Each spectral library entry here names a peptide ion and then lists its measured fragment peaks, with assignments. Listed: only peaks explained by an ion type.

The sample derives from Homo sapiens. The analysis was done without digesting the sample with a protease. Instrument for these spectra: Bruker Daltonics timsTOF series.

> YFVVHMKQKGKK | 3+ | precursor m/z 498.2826
[
> 283.14 = 5 (a2)
> 311.13 = 4 (b2)
> 410.21 = 2 (b3)
> 460.32 = 2 (y4)
> 484.28 = 3 (y8-NH3(2+))
> 533.82 = 3 (y9-NH3(2+))
> 542.32 = 18 (y9(2+))
> 583.36 = 5 (y10-NH3(2+))
> 588.37 = 3 (y5)
> 673.85 = 2 (b11(2+))
> 716.47 = 9 (y6)
> 847.51 = 10 (y7)
> 984.57 = 23 (y8)
> 1182.70 = 100 (y10)
> 1329.77 = 93 (y11)
]
Est. probability: 0.99

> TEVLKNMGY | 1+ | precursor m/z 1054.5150
[
> 303.11 = 7 (internal NMG)
> 330.16 = 9 (b3)
> 415.25 = 10 (a4)
> 443.24 = 9 (b4)
> 571.34 = 62 (b5)
> 612.28 = 41 (y5)
> 613.28 = 3 (y5 M+1)
> 657.39 = 9 (a6)
> 667.37 = 14 (b6-H2O)
> 685.38 = 63 (b6)
> 708.33 = 27 (y6-NH3)
> 725.36 = 53 (y6)
> 799.39 = 8 (b7-NH3)
> 807.41 = 9 (y7-NH3)
> 816.43 = 100 (b7)
> 824.42 = 32 (y7)
> 845.44 = 14 (a8)
> 873.44 = 31 (b8)
> 1036.50 = 4 (parent-H2O)
> 1037.49 = 88 (parent-NH3)
]
Est. probability: 0.99

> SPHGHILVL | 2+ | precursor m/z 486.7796
[
> 304.14 = 11 (b3-H2O)
> 332.14 = 5 (internal HGH)
> 429.20 = 8 (internal PHGH)
> 445.23 = 14 (internal HGHI)
> 463.30 = 1 (internal HILV)
> 498.22 = 15 (b5-H2O)
> 516.23 = 63 (b5)
> 601.32 = 26 (a6)
> 611.30 = 13 (b6-H2O)
> 629.31 = 100 (b6)
> 655.36 = 5 (internal PHGHIL)
> 656.36 = 2 (internal PHGHIL M+1)
> 714.40 = 16 (a7)
> 724.38 = 9 (b7-H2O)
> 742.40 = 79 (b7)
> 788.47 = 10 (y7)
> 841.47 = 6 (b8)
> 972.56 = 4 (parent)
]
Est. probability: 0.99

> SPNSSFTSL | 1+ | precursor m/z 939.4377
[
> 299.13 = 31 (b3)
> 368.15 = 13 (b4-H2O)
> 386.17 = 57 (b4)
> 423.18 = 14 (internal SSFT)
> 455.18 = 63 (b5-H2O)
> 456.18 = 13 (b5-NH3)
> 473.20 = 51 (b5)
> 592.26 = 39 (a6)
> 602.25 = 100 (b6-H2O)
> 603.26 = 17 (b6-H2O M+1)
> 620.26 = 51 (b6)
> 623.30 = 10 (y6-H2O)
> 641.30 = 25 (y6)
> 693.31 = 18 (a7)
> 703.29 = 67 (b7-H2O)
> 721.31 = 66 (b7)
> 790.34 = 44 (b8-H2O)
> 808.34 = 44 (b8)
> 852.41 = 24 (y8)
> 921.42 = 22 (parent-H2O)
> 922.42 = 70 (parent-NH3)
]
Est. probability: 0.99